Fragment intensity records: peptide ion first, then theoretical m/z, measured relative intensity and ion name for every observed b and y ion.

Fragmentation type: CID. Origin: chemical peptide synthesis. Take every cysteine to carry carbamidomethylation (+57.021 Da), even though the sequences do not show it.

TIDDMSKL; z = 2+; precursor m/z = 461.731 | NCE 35
	708.323; 100 <y6>
	215.139; 23 <b2>
	396.184; 11 <b7^2>
	791.360; 11 <b7>
	330.166; 4 <b3>
	347.229; 4 <y3>
	593.296; 4 <y5>
	260.197; 3 <y2>
	445.193; 3 <b4>
	663.265; 3 <b6>
	478.269; 2 <y4>
	411.207; 1 <y7^2>
	576.233; 1 <b5>

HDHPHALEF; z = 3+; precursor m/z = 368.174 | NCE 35
	469.217; 100 <b8^2>
	166.086; 17 <y1>
	404.696; 9 <b7^2>
	348.154; 3 <b6^2>
	390.152; 2 <b3>
	244.106; 1 <b4^2>
	253.093; 1 <b2>
	479.250; 1 <y4>

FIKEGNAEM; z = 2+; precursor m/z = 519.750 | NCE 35
	778.340; 100 <y7>
	760.399; 52 <b7>
	889.441; 43 <b8>
	445.224; 37 <b8^2>
	261.160; 33 <b2>
	279.101; 33 <y2>
	380.703; 20 <b7^2>
	650.245; 15 <y6>
	689.362; 7 <b6>
	389.255; 4 <b3>
	891.424; 4 <y8>
	150.058; 3 <y1>
	350.138; 3 <y3>
	464.181; 3 <y4>
	575.319; 3 <b5>

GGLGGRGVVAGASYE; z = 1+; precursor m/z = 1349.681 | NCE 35
	1202.628; 100 <b14>
	498.278; 34 <b6>
	1235.638; 31 <y13>
	1122.554; 27 <y12>
	1039.564; 24 <b13>
	824.474; 20 <b10>
	1065.532; 17 <y11>
	881.495; 16 <b11>
	753.437; 13 <b9>
	1008.511; 13 <y10>
	952.532; 12 <b12>
	555.300; 11 <b7>
	654.368; 10 <b8>
	696.320; 8 <y7>
	1292.659; 8 <y14>
	852.410; 6 <y9>
	597.251; 4 <y6>
	526.214; 2 <y5>
	795.388; 2 <y8>

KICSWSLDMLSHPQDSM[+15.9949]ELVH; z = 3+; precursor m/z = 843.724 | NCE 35
	1187.547; 100 <b20^2>
	1138.013; 42 <b19^2>
	1144.493; 35 <y19^2>
	1081.471; 27 <b18^2>
	927.922; 21 <y16^2>
	1071.478; 19 <y9>
	770.350; 17 <y13^2>
	899.916; 16 <b15^2>
	990.471; 16 <b8>
	1064.477; 14 <y18^2>
	1201.035; 13 <y20^2>
	731.339; 9 <y6>
	729.847; 8 <b12^2>
	536.242; 6 <y9^2>
	827.864; 6 <y14^2>
	884.406; 6 <y15^2>
	1020.961; 6 <y17^2>
	1321.628; 6 <b11>
	675.328; 5 <b5>
	875.444; 5 <b7>
	704.830; 4 <y12^2>
	762.360; 4 <b6>
	1016.950; 4 <b17^2>
	1234.596; 4 <b10>
	1458.687; 4 <b12>
	255.145; 3 <y2>
	368.229; 3 <y3>
	495.739; 3 <b8^2>
	604.772; 3 <y10^2>
	778.373; 3 <b13^2>
	943.432; 3 <b16^2>
	1121.512; 3 <b9>
	1295.568; 3 <y11>
	402.217; 1 <b3>
	644.307; 1 <y5>
	648.288; 1 <y11^2>
	661.318; 1 <b11^2>
	974.425; 1 <y8>
	1208.536; 1 <y10>

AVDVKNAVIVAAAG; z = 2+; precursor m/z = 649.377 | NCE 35
	611.861; 100 <b13^2>
	576.343; 89 <b12^2>
	540.824; 27 <b11^2>
	1009.604; 14 <b10>
	505.306; 8 <b10^2>
	910.536; 8 <b9>
	627.346; 6 <b6>
	797.452; 6 <b8>
	613.859; 5 <y13^2>
	289.151; 4 <y4>
	388.219; 4 <y5>
	501.303; 3 <y6>
	1080.641; 3 <b11>
	385.208; 2 <b4>
	564.325; 2 <y12^2>
	600.372; 2 <y7>
	455.771; 1 <b9^2>
	513.303; 1 <b5>
	698.383; 1 <b7>
	785.452; 1 <y9>